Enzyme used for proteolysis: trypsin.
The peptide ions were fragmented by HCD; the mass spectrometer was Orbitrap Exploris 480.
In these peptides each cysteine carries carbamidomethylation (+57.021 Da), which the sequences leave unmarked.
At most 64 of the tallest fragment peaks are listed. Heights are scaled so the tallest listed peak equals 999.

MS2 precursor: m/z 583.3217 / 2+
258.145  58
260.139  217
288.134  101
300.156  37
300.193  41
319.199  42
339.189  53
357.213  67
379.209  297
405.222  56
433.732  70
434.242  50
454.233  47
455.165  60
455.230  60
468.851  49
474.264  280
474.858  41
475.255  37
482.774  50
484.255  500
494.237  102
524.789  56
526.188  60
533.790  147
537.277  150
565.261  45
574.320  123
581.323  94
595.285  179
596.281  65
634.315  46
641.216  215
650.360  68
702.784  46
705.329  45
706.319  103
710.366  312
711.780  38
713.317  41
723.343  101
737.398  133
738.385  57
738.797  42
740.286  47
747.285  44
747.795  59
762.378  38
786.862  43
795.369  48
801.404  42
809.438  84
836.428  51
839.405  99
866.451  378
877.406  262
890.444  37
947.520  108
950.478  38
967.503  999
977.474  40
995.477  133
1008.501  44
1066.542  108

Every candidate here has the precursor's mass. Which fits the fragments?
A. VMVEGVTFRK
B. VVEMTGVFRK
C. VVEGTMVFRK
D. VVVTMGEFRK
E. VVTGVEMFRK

VVTGVEMFRK, labeled E. Matching the b and y ions to the spectrum gives 1 for A, 3 for B, 3 for C, 3 for D and 11 for E.

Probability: 0.99
What each peak is: {"258.145": "int. VTG", "300.193": "b3", "357.213": "b4", "405.222": "y6^2", "433.732": "y7^2", "475.255": "y8-18^2", "484.255": "y8^2", "524.789": "y9-18^2", "533.790": "y9^2", "574.320": "p-18^2", "581.323": "y4", "710.366": "y5", "809.438": "y6", "866.451": "y7", "950.478": "y8-17", "967.503": "y8"}